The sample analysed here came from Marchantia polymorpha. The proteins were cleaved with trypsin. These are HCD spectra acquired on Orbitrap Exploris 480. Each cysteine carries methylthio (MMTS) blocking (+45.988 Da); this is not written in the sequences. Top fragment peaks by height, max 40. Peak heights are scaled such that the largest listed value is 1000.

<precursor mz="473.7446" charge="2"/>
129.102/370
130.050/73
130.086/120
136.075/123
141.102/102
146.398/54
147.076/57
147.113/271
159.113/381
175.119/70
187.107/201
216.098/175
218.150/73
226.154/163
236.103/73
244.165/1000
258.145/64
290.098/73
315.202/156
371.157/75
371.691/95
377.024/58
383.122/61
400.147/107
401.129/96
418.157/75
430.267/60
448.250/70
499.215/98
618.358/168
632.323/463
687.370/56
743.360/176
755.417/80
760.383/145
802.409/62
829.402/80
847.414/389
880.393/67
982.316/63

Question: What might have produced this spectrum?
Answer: VSQSDSVPK
Reliability: 0.99

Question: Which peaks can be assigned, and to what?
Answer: {"y1-H2O": 129.102, "y1-NH3": 130.086, "y1": 147.113, "a2": 159.113, "b2": 187.107, "internal SQ": 216.098, "y2-H2O": 226.154, "y2": 244.165, "internal SDS": 290.098, "y7-H2O(2+)": 371.691, "internal SQSD": 418.157, "y4": 430.267, "b5-H2O": 499.215, "y6": 632.323, "y7-NH3": 743.360, "y7": 760.383, "y8-H2O": 829.402, "y8": 847.414}

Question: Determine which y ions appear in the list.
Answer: y1, y2, y4, y6, y7 and y8.

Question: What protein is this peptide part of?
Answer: Uncharacterized protein (Mp_5g06580, A0AAF6BFM4), residues 2121 to 2129; it is shared, with other genes numbering 1.

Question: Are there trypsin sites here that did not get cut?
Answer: It has none.

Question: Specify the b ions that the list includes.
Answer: b2.